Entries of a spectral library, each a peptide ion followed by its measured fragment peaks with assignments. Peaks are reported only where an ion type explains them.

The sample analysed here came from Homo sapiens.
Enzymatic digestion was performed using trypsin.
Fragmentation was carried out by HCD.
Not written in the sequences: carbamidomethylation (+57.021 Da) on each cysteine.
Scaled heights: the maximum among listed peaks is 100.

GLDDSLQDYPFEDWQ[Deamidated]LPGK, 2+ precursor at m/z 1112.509
129.102 7 = y1-H2O, 130.086 4 = y1-NH3
136.075 1 = Imm-Y, 143.118 2 = a2
147.113 8 = y1, 155.081 1 = int PG
171.112 2 = b2, 186.124 3 = y2-H2O
204.135 12 = y2, 245.129 1 = int PF
283.176 5 = y3-H2O, 286.139 1 = b3
300.083 2 = int DDS-H2O, 301.187 100 = y3
318.093 2 = int DDS, 374.173 2 = int PFE
383.158 1 = b4-H2O, 396.260 2 = y4-H2O
401.166 4 = b4, 414.273 18 = y4
470.185 4 = b5-H2O, 488.199 5 = b5
543.314 5 = y5, 573.285 1 = a6
583.271 5 = b6-H2O, 601.286 8 = b6
711.328 2 = b7-H2O, 729.380 5 = y6
989.424 4 = b9-H2O, 990.423 5 = b9-NH3
1007.439 8 = b9, 1217.585 38 = y10
1380.657 10 = y11, 1495.673 8 = y12
1496.667 9 = y12+i, 1623.749 4 = y13
Confidence in the match: 99%

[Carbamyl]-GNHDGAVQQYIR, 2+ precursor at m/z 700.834
253.092 12 = int HD, 288.202 7 = y2
324.140 23 = a3, 335.108 6 = b3-NH3
352.135 23 = b3, 424.156 14 = int NHDG
450.135 13 = b4-NH3, 451.265 13 = y3
467.161 32 = b4, 507.153 5 = b5-NH3
524.181 8 = b5, 578.192 8 = b6-NH3
579.324 19 = y4, 584.796 7 = y10-H2O(2+)
593.800 66 = y10(2+), 595.219 19 = b6
642.308 6 = y11-NH3(2+), 650.821 12 = y11(2+)
677.262 5 = b7-NH3, 691.828 17 = prec-H2O(2+)
692.323 100 = prec-NH3(2+), 707.381 42 = y5
806.450 37 = y6, 822.351 5 = b8
877.487 16 = y7, 934.508 96 = y8
1031.526 4 = y9-H2O, 1032.514 4 = y9-NH3
1049.534 99 = y9, 1113.461 4 = b10
1186.596 6 = y10
Confidence in the match: 99%

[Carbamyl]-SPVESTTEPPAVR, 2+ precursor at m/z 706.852
197.128 18 = int PV, 210.087 12 = b2-H2O
228.097 8 = b2, 229.118 2 = int VE
266.149 3 = int PPA, 274.187 2 = y2
299.171 6 = a3, 326.170 31 = int PVE
327.167 11 = b3, 385.209 2 = y7(2+)
395.192 4 = int EPPA, 413.202 18 = int PVES
442.277 4 = y4, 456.207 8 = b4
514.249 3 = int PVEST, 522.304 3 = y5-NH3
539.329 100 = y5, 543.238 3 = b5
626.273 3 = b6-H2O, 632.827 6 = y12-H2O(2+)
641.834 28 = y12(2+), 668.370 19 = y6
769.418 32 = y7, 870.465 22 = y8
939.484 3 = y9-H2O, 957.497 49 = y9
1068.529 6 = y10-H2O, 1086.539 49 = y10
1185.608 9 = y11
Confidence in the match: 99%

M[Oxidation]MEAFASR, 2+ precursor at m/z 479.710
120.081 7 = Imm-F, 175.120 6 = y1
215.085 8 = b2-CH4SO, 251.089 6 = a2
262.150 12 = y2, 279.083 49 = b2
333.187 36 = y3, 408.126 35 = b3
415.162 6 = b4-CH4SO, 551.292 78 = y5
680.334 100 = y6, 811.375 21 = y7
Confidence in the match: 98%